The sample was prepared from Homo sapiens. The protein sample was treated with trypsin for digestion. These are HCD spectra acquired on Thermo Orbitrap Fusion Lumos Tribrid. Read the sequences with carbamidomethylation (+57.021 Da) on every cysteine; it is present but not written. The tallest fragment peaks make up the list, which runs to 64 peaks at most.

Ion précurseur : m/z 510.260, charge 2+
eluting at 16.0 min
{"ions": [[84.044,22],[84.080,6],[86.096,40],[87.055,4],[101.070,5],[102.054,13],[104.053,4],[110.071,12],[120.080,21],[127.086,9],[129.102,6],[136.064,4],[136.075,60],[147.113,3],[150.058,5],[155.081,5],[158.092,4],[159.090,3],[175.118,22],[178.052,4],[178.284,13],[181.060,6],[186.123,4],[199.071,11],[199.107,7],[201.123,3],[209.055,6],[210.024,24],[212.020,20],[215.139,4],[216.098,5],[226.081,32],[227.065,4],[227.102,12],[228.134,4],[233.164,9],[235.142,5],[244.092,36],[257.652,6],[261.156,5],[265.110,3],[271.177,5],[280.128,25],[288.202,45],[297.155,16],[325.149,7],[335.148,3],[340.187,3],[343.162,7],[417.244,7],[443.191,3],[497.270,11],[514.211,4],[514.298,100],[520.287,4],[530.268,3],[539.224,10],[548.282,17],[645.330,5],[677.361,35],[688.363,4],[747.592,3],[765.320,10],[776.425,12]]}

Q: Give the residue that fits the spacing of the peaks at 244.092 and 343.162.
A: Peak-to-peak difference 99.070; matches valine (V), residue mass 99.068.

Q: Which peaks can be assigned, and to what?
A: y1 +R = 175.118 | y2 +L = 288.202 | y3 +E = 417.244 | y4 +P = 514.298 | y4²⁺ = 257.652 | y5 +Y = 677.361 | y6 +V = 776.425 | b2 +EN = 244.092 | b3 +V = 343.162 | y1-NH3 = 158.092 | y2-NH3 = 271.177 | y4-NH3 = 497.270 | b2-H2O = 226.081 | b2-NH3 = 227.065 | b3-H2O = 325.149 | a1 = 102.054 | a2 = 216.098 | internal PE-CO = 199.107 | internal PE = 227.102 | internal PEL = 340.187 | imm E-H2O = 84.044 | imm L/I = 86.096 | imm N = 87.055 | imm Y = 136.075

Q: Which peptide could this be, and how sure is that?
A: ENVYPELR - 99%

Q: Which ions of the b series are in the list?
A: b2 and b3.

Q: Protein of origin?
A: Polypeptide N-acetylgalactosaminyltransferase 2 (GALNT2, Q10471), residues 431 to 438.